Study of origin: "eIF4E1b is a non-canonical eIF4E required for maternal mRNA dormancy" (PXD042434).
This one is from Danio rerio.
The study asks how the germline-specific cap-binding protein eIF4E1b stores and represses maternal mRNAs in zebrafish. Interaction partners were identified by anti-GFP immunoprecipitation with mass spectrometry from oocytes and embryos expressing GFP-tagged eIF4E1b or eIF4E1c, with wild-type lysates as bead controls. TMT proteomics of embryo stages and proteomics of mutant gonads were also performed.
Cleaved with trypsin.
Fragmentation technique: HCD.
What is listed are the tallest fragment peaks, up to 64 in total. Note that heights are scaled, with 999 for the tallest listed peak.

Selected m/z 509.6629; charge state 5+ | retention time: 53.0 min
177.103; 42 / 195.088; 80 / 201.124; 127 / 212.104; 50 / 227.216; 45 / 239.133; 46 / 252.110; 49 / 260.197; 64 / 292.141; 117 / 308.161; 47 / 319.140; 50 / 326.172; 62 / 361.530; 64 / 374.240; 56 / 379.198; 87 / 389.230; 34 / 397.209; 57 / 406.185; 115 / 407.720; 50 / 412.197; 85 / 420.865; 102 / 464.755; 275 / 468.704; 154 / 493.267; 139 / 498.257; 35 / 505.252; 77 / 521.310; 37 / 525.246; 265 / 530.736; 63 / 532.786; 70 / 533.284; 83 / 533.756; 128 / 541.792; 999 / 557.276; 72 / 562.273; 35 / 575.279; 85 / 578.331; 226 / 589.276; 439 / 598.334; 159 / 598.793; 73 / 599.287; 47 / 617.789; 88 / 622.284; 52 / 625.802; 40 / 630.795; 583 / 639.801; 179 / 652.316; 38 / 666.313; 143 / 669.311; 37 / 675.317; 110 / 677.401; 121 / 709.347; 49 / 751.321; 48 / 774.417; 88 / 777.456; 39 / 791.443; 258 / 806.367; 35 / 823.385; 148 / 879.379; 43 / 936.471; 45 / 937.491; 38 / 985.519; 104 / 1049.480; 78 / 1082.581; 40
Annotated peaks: 260.197 [y2], 374.240 [y3], 521.310 [y4], 578.331 [y5], 677.401 [y6], 791.443 [y7], 464.755 [y8++], 985.519 [y9], 493.267 [y9++], 1082.581 [y10], 541.792 [y10++], 361.530 [y10+++], 598.334 [y11++], 201.124 [b2], 751.321 [b6], 879.379 [b7], 468.704 [b8++], 1049.480 [b9], 525.246 [b9++], 589.276 [b10++], 639.801 [b11++], 675.317 [b12++], 774.417 [y7-NH3], 533.284 [y10-NH3++], 630.795 [b11-H2O++], 666.313 [b12-H2O++], 195.088 [int GH], 252.110 [int HN], 292.141 [int PGH], 319.140 [int GFN], 406.185 [int PGHN], 505.252 [int PGHNV], 562.273 [int PGHNVG]
Potential peptides: {"SIEM[Oxidation]HHQGLQTALPGHNVGFNIK": "99%"}
Modified residues: oxidation on M4; Precursor error: +3.1 ppm; Explained intensity: 74%; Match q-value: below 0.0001; Species: Danio rerio